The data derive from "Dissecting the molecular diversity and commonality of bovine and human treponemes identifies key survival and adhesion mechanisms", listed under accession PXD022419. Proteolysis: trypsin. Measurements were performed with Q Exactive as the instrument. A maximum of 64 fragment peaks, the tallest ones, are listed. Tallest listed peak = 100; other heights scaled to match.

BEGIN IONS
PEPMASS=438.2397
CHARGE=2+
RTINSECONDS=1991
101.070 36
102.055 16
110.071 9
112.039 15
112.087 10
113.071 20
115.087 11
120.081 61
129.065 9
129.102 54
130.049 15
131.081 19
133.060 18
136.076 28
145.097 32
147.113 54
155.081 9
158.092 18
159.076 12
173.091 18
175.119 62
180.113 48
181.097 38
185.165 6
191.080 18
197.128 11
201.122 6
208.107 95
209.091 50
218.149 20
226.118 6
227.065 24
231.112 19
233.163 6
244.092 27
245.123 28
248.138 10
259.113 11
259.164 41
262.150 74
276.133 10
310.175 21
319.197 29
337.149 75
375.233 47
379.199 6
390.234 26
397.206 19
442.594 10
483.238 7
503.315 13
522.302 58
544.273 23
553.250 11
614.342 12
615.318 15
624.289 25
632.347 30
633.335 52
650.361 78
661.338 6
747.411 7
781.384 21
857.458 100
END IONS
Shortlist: {"QPM(ox)KISR": "99%"}
Chemical formula: C36H66N12O11S; Theoretical neutral mass: 874.4695 Da; Matched intensity: 34%; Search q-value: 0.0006; Protein match: SEC-C motif-containing protein (TPHV1_150004, A0A0B7GUB6); Location: 2-8; Residues whose order the peaks leave open: M3-K4
Fragment assignments: 175.119 [y1+], 262.150 [y2+], 375.233 [y3+], 650.361 [y5+], 747.411 [y6+], 226.118 [b2+], 158.092 [y1-NH3+], 245.123 [y2-NH3+], 632.347 [y5-H2O+], 633.335 [y5-NH3+], 208.107 [b2-H2O+], 209.091 [b2-NH3+], 483.238 [b4-H2O+], 101.070 [a1+], 112.087 [R-NH3 immonium]